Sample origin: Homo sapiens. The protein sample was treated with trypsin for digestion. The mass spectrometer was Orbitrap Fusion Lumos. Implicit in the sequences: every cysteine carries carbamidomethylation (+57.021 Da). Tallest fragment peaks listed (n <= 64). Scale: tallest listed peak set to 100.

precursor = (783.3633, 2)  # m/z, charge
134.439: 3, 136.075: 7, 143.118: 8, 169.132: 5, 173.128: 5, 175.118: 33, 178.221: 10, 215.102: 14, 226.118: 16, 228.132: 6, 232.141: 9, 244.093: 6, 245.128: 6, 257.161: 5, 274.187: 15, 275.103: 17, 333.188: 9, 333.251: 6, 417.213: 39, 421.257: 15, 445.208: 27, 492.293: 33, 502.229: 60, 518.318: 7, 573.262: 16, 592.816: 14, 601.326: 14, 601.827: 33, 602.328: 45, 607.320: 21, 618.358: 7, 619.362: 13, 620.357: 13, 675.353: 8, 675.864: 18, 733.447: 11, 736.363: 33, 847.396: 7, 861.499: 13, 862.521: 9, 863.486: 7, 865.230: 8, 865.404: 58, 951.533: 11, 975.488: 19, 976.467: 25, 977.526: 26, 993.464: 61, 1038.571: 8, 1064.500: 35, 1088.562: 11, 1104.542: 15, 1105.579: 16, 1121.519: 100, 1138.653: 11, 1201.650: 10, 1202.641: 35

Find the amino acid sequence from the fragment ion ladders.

Precursor: m/z 783.3633; charge: 2+; neutral mass: 1564.712 Da.

The y ions, taken from the C-terminus, build up from water plus a proton (19.018):
y1 175.118: +156.100 = R
y2 274.187: +99.069 = V
y3 421.257: +147.070 = F
y4 492.293: +71.036 = A
y5 607.320: +115.027 = D
y6 736.363: +129.043 = E
y7 865.404: +129.041 = E
y8 993.464: +128.060 = Q
y9 1064.500: +71.036 = A
y10 1121.519: +57.019 = G
How far from the last y ion to MH+? 444.20 = a gap that this step does not resolve

The b-ion series, read from the N-terminus, with a start of 1.007 (one proton):
b? 275.103: +274.096 = a gap that this step does not resolve
b? 445.208: +170.105 = a gap that may be A + V, or G + L/I (this step gives no order)
b? 502.229: +57.021 = G
b? 573.262: +71.033 = A

From these steps alone: [274.096 Da][170.105 Da]GAQEEDAFVR.

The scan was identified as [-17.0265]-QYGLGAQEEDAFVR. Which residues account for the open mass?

[-17.0265]-QY accounts for the 274.096 gap (calc. 274.095).
GL accounts for the 170.105 gap (calc. 170.106).
Calculated mass 1564.716 Da; observed 1564.712 Da.

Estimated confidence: very high
Peak identities: 175.118 is y1 | 274.187 is y2 | 421.257 is y3 | 492.293 is y4 | 607.320 is y5 | 736.363 is y6 | 865.404 is y7 | 993.464 is y8 | 1064.500 is y9 | 1121.519 is y10 | 275.103 is b2 | 445.208 is b4 | 502.229 is b5 | 573.262 is b6 | 257.161 is y2-17 | 847.396 is y7-18 | 417.213 is a4 | 228.132 is internal GLG | 136.075 is immonium Y